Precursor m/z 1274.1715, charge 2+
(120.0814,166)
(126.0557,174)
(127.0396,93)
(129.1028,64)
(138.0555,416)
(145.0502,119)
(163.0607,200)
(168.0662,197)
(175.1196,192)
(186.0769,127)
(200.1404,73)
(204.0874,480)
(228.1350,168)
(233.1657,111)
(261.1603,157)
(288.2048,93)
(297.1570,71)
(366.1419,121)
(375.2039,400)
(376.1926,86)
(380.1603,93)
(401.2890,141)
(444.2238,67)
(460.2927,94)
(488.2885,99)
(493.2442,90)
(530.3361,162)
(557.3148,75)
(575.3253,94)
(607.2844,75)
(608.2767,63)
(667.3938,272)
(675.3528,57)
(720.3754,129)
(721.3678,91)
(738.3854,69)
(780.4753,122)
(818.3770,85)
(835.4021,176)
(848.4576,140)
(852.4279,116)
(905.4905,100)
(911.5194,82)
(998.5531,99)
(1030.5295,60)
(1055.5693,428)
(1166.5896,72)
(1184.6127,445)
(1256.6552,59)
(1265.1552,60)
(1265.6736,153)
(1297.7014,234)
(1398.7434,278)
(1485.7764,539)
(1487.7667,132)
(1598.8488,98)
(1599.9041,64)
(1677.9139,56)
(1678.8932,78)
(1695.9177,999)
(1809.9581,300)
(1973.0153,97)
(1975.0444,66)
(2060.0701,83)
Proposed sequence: FLNLSYNPISTIEGSMLHELLR
Posterior probability: 99%
PTMs: none
Chemical formula: C115H183N29O34S
Error: +3.2 ppm
Intensity explained: 70%
Bond coverage: 20 of 21
Protein: Leucine-rich repeat and immunoglobulin-like domain-containing nogo receptor-interacting protein 1 (LINGO1, Q96FE5)
Species: Homo sapiens
Fragment matches: 120.0814 = imm F, 175.1196 = y1, 200.1404 = LN-CO internal, 228.1350 = LN internal, 233.1657 = a2, 261.1603 = b2, 288.2048 = y2, 375.2039 = b3, 401.2890 = y3, 460.2927 = a4, 488.2885 = b4, 530.3361 = y4, 557.3148 = b5-H2O, 575.3253 = b5, 667.3938 = y5, 720.3754 = b6-H2O, 738.3854 = b6, 780.4753 = y6, 835.4021 = b7-NH3, 848.4576 = y15++, 852.4279 = b7, 905.4905 = y16++, 911.5194 = y7, 998.5531 = y8, 1030.5295 = y18++, 1055.5693 = y9, 1166.5896 = y10-H2O, 1184.6127 = y10, 1265.1552 = precursor-H2O++, 1265.6736 = precursor-NH3++, 1297.7014 = y11, 1398.7434 = y12, 1485.7764 = y13, 1598.8488 = y14, 1677.9139 = y15-H2O, 1678.8932 = y15-NH3, 1695.9177 = y15, 1809.9581 = y16, 1973.0153 = y17, 2060.0701 = y18

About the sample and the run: The sample was taken from Homo sapiens. Proteins were cut into peptides with trypsin. How were the ions fragmented? By HCD.